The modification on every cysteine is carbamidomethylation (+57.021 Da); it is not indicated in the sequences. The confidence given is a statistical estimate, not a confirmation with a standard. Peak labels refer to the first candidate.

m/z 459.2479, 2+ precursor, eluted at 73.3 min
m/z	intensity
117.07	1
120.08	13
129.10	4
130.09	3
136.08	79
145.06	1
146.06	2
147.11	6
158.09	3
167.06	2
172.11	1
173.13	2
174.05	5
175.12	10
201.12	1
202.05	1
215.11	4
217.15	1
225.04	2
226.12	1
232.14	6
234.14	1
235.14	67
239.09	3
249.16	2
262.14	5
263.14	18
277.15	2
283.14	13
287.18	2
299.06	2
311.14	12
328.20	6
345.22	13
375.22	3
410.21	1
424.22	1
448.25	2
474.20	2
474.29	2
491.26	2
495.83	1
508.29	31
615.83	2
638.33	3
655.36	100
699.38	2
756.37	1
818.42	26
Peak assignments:
120.08 immonium F
136.08 immonium Y
158.09 y1-NH3
175.12 y1
215.11 y2-NH3
232.14 y2
235.14 a2
249.16 int YL-CO
263.14 b2
277.15 int YL
283.14 int YF-CO
311.14 int YF
328.20 y3-NH3
345.22 y3
410.21 b3
424.22 int FYL
474.20 int YFY
491.26 y4-NH3
508.29 y4
638.33 y5-NH3
655.36 y5
818.42 y6
Putative peptide: VYFYLGR (99%)
PTMs: none | Molecular formula: C46H64N10O10 | Monoisotopic mass: 916.4807 Da | Protein match: 26S proteasome regulatory complex, subunit RPN3/PSMD3 (A0A0F7SJM0) | Protein's organism: Phaffia rhodozyma

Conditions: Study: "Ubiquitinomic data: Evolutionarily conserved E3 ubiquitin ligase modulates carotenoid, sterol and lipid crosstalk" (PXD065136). This sample is of Phaffia rhodozyma origin. Proteins were extracted from 12 h cultures in urea buffer, alkylated with iodoacetamide, digested with trypsin and desalted on C18. K-ε-GG peptides were enriched by antibody. Analysis used nanoLC C18 on a Q Exactive HF-X in positive mode, DDA top20 with HCD. Experimental condition: strain: CBS 6938; genotype: wild type; material: cells; time: 12 h culture; extract: K-ε-GG ubiquitin remnant peptide enrichment. Proteins were cut into peptides with trypsin. The peptide ions were fragmented by HCD; the mass spectrometer was Q Exactive HF-X.